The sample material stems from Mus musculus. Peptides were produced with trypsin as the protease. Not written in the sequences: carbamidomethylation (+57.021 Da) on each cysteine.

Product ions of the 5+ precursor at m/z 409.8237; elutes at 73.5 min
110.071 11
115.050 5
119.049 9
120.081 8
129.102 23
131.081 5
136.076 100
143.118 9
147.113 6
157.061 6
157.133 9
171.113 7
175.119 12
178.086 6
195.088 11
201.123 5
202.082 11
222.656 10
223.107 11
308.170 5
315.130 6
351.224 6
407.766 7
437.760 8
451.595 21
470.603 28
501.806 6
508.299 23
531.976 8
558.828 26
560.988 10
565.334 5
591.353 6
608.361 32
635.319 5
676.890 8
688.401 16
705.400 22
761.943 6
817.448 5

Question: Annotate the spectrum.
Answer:
* 175.119 = y1 +R
* 222.656 = y3++ +LR
* 351.224 = y5++ +KE
* 407.766 = y6++ +I
* 501.806 = y8++ +ST
* 558.828 = y9++ +N
* 608.361 = y10++ +V
* 676.890 = y11++ +H
* 451.595 = y11+++
* 705.400 = y12++ +G
* 470.603 = y12+++
* 761.943 = y13++ +L
* 508.299 = y13+++
* 531.976 = y14+++ +A
* 560.988 = y15+++ +S
* 223.107 = a2
* 143.118 = int LG-CO
* 171.113 = int LG
* 195.088 = int GH
* 202.082 = int SN
* 308.170 = int LGH
* 110.071 = imm H
* 136.076 = imm Y

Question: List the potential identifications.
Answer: {"YSNSALGHVNSTIKELRR": 0.99}

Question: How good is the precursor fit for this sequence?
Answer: A theoretical m/z of 409.8236 puts the error at +0.4 ppm.